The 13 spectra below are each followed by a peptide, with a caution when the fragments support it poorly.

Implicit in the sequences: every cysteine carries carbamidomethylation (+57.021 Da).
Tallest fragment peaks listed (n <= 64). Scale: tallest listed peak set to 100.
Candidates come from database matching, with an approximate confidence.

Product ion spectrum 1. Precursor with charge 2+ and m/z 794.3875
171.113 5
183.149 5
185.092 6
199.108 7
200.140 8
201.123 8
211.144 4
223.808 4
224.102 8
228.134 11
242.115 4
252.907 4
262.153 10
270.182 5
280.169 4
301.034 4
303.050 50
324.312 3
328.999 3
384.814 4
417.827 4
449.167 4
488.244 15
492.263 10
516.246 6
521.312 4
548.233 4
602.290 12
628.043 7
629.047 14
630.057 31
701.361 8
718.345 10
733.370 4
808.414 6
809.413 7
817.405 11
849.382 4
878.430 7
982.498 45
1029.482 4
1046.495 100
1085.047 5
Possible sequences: no peptide assigned
Measured neutral mass: 1586.760 Da

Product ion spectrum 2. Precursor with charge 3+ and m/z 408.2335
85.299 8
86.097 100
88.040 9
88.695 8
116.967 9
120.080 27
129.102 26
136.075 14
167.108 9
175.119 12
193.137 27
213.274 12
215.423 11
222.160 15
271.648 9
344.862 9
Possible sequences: no reliable match
Measured neutral mass: 1221.679 Da

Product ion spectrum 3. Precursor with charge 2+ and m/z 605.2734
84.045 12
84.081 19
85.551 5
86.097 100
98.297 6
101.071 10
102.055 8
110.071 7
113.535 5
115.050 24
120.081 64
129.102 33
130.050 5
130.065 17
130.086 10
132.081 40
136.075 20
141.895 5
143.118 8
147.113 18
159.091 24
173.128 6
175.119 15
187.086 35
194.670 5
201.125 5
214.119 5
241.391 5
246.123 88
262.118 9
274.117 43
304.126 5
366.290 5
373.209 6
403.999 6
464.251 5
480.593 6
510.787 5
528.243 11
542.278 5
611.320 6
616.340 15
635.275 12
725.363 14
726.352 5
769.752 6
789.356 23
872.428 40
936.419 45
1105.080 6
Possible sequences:
1. SWFNFM[Oxidation]FSK: more likely than not, 70%
Measured neutral mass: 1208.532 Da
Fragment matches:
  147.113 y1
  528.243 y4
  789.356 y6
  936.419 y7
  274.117 b2
  129.102 y1-H2O
  130.086 y1-NH3
  464.251 y4-CH4SO
  611.320 y5-CH4SO
  725.363 y6-CH4SO
  872.428 y7-CH4SO
  246.123 a2
  84.081 Imm-K-NH3
  120.081 Imm-F
  159.091 Imm-W

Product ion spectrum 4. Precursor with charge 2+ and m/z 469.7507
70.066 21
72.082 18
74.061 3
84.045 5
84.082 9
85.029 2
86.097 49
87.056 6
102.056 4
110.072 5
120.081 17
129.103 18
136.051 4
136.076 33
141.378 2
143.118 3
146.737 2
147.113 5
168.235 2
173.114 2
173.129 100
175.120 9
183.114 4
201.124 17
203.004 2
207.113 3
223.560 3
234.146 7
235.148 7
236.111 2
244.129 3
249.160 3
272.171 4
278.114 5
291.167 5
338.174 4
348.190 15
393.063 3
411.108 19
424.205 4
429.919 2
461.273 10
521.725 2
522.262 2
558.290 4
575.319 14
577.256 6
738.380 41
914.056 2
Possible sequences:
1. SLYNLGGSK: almost certain, 99%
Modifications: none | Bonds covered: 7 of 8 | Measured neutral mass: 937.487 Da
Fragment matches:
  147.113 y1
  234.146 y2
  291.167 y3
  348.190 y4
  461.273 y5
  575.319 y6
  738.380 y7
  201.124 b2
  129.103 y1-H2O
  558.290 y6-NH3
  183.114 b2-H2O
  173.129 a2
  278.114 int. YN
  84.082 Imm-K-NH3
  86.097 Imm-L/I
  87.056 Imm-N
  136.076 Imm-Y

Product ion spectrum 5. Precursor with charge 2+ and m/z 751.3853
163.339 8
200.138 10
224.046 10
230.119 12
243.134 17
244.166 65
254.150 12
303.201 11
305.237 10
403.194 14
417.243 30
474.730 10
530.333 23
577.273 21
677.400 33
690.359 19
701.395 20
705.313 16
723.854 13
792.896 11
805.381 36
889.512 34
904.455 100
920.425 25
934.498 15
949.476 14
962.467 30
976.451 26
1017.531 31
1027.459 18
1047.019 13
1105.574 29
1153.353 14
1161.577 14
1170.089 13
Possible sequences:
1. ALENGLVDIIECR: more likely than not, 80%
Measured neutral mass: 1500.756 Da
Fragment matches:
  577.273 y4
  690.359 y5
  805.381 y6
  403.194 y6²⁺
  904.455 y7
  1017.531 y8

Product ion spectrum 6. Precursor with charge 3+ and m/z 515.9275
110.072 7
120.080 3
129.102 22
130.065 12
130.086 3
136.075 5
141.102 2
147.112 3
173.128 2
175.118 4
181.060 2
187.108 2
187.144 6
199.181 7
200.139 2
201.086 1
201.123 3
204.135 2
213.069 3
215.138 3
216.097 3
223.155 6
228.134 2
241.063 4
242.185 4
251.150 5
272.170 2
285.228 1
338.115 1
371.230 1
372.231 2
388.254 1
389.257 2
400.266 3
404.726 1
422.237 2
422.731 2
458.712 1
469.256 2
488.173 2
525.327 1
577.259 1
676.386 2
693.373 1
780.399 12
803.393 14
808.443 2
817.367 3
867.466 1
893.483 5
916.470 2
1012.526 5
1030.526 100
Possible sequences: no reliable match
Measured neutral mass: 1544.761 Da

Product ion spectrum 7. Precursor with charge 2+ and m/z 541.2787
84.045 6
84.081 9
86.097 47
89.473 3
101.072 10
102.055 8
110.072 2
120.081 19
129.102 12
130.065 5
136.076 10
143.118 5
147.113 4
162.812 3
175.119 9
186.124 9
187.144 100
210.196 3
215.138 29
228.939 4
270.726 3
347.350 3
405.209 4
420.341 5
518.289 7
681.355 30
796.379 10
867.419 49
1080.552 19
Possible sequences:
1. TLADYLTER: highly likely, 95%
Modifications: none | Bonds covered: 6 of 8 | Measured neutral mass: 1080.543 Da
Fragment matches:
  175.119 y1
  405.209 y3
  518.289 y4
  681.355 y5
  796.379 y6
  867.419 y7
  215.138 b2
  187.144 a2
  84.045 Imm-E-H2O
  86.097 Imm-L/I
  102.055 Imm-E
  136.076 Imm-Y

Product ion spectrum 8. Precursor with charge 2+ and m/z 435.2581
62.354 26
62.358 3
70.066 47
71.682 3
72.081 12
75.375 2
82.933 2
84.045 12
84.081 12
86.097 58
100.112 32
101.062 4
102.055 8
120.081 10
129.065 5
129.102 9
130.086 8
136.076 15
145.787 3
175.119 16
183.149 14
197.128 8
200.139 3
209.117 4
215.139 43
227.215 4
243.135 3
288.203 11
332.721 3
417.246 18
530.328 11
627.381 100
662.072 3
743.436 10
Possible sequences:
1. EIPIELR: more likely than not, 75%
Measured neutral mass: 868.502 Da
Fragment matches:
  175.119 y1
  288.203 y2
  417.246 y3
  530.328 y4
  627.381 y5
  243.135 b2
  102.055 a1
  215.139 a2
  70.066 Imm-P
  84.045 Imm-E-H2O
  86.097 Imm-L/I

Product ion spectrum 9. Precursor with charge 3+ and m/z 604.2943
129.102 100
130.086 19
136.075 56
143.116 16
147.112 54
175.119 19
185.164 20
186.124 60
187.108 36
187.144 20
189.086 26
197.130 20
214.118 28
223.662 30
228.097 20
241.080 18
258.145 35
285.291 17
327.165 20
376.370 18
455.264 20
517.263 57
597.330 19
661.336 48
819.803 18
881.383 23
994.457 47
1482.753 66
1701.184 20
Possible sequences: no peptide assigned
Measured neutral mass: 1809.861 Da

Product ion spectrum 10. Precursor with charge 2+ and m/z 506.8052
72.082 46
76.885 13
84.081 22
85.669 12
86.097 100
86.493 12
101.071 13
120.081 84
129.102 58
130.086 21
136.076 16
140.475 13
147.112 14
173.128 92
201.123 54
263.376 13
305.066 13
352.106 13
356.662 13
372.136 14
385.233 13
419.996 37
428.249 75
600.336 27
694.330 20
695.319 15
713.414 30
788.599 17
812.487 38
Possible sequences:
1. TVVLATPPSK: highly likely, 90%
Modifications: none | Bonds covered: 5 of 9 | Measured neutral mass: 1011.596 Da
Fragment matches:
  147.112 y1
  428.249 y4
  600.336 y6
  713.414 y7
  812.487 y8
  201.123 b2
  129.102 y1-H2O
  130.086 y1-NH3
  173.128 a2
  72.082 Imm-V
  84.081 Imm-K-NH3
  86.097 Imm-L/I

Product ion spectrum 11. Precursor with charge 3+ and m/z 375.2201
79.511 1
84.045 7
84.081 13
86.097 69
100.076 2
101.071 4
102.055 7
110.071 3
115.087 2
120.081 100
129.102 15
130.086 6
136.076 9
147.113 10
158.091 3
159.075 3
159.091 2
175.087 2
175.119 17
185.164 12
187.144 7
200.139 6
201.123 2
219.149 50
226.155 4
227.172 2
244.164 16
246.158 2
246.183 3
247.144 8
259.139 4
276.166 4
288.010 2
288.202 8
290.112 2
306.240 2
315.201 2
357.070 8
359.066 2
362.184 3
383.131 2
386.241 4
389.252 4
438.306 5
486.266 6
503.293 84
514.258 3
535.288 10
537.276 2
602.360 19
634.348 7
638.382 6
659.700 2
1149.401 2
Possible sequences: unassigned
Measured neutral mass: 1122.638 Da

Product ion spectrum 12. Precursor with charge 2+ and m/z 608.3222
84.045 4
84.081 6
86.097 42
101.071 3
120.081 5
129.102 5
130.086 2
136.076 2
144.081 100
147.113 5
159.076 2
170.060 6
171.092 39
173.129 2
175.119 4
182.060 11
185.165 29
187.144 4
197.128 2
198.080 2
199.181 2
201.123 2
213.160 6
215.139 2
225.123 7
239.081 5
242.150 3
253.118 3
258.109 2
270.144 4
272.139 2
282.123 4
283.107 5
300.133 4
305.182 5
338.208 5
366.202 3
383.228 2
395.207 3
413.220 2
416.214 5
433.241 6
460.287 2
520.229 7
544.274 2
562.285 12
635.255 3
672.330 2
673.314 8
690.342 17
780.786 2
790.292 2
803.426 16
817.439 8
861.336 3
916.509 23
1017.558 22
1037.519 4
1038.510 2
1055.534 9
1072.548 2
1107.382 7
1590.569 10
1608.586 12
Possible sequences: no peptide assigned
Measured neutral mass: 1214.630 Da

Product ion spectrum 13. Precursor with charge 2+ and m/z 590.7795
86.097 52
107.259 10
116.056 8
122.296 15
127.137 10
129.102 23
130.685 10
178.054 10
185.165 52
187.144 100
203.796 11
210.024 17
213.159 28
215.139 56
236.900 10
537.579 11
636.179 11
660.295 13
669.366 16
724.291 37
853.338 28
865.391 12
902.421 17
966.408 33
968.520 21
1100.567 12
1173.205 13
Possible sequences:
1. LTVTEDQCSK: less likely, 30%
Measured neutral mass: 1179.544 Da
Fragment matches:
  966.408 y8
  215.139 b2
  129.102 y1-H2O
  187.144 a2
  86.097 Imm-L/I

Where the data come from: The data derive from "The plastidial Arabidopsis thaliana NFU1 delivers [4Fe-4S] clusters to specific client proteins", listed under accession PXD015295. Species: Arabidopsis thaliana. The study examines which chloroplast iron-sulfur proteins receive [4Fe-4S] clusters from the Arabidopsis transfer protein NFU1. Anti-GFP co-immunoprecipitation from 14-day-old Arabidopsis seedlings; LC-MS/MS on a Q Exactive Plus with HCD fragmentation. Protease for the digest: trypsin. The peak lists were processed by MaxQuant, which moves fragments of known charge to their 1+ m/z.